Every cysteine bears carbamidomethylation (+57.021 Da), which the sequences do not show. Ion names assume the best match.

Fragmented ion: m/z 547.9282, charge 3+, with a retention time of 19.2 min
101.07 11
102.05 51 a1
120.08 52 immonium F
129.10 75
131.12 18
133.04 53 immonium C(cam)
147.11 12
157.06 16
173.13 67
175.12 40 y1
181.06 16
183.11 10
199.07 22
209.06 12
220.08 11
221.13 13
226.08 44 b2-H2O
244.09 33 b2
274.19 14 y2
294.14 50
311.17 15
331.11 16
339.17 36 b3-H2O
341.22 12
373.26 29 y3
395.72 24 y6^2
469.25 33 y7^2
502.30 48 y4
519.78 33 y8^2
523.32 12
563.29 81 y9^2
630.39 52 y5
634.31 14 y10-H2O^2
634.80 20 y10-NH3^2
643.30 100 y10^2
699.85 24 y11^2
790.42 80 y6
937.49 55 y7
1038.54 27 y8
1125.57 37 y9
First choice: ENLCSTFCKEVVR
Match confidence: confident, 99%
Molecular formula: C68H112N20O23S2; Mass error: -1.4 ppm; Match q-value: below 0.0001; Neutral mass: 1640.763 Da; Order taken from the database: E1-N2

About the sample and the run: Sample species: Homo sapiens. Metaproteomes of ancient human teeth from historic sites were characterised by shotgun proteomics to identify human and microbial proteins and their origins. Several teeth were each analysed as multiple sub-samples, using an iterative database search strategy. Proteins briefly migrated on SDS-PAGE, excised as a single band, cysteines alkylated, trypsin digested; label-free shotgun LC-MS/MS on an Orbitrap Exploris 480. Conditions of this sample: material: ancient tooth. The digest was prepared with trypsin. Instrument used: Orbitrap Exploris 480.